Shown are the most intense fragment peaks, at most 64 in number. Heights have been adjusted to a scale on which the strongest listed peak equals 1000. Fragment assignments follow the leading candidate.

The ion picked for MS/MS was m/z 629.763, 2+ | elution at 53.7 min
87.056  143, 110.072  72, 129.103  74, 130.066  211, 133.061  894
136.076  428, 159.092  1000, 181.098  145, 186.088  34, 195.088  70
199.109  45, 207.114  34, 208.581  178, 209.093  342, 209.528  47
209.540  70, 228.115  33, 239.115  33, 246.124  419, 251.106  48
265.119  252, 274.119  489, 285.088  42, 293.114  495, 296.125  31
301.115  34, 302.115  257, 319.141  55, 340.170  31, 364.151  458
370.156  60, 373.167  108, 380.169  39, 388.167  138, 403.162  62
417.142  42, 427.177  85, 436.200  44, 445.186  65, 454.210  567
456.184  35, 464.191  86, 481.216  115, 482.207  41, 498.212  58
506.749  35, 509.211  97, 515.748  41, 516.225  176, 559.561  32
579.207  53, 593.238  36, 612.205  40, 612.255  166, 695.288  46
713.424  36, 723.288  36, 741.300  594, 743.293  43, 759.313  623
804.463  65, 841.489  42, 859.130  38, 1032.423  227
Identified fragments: {"imm(N)": 87.056, "imm(H)": 110.072, "imm(W)": 159.092, "a2": 199.109, "b2-H2O": 209.093, "y2": 251.106, "b3-H2O": 296.125, "y3-H2O": 370.156, "int(NAGH)": 380.169, "y3": 388.167, "int(SWE)": 403.162, "y4-H2O": 427.177, "y4": 445.186, "y8-H2O²⁺": 464.191, "b4-H2O": 482.207, "y5-H2O": 498.212, "y5": 516.225, "y6-H2O": 612.255, "y7-H2O": 741.300, "b6": 743.293, "y7": 759.313, "y9": 1032.423}
First choice: EPSWENAGHTM [99%]
PTMs: none | Share of listed intensity explained: 40% | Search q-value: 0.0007 | Observed mass: 1257.511 Da

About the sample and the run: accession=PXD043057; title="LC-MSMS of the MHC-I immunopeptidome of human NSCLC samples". Species sampled: Homo sapiens. Recorded for this sample: material: lung tumor tissue; clinical group: non-small cell lung carcinoma; extract: MHC class I immunoprecipitation (W6/32), eluted peptides. Enzyme field: none; sample not digested. Source instrument: orbitrap.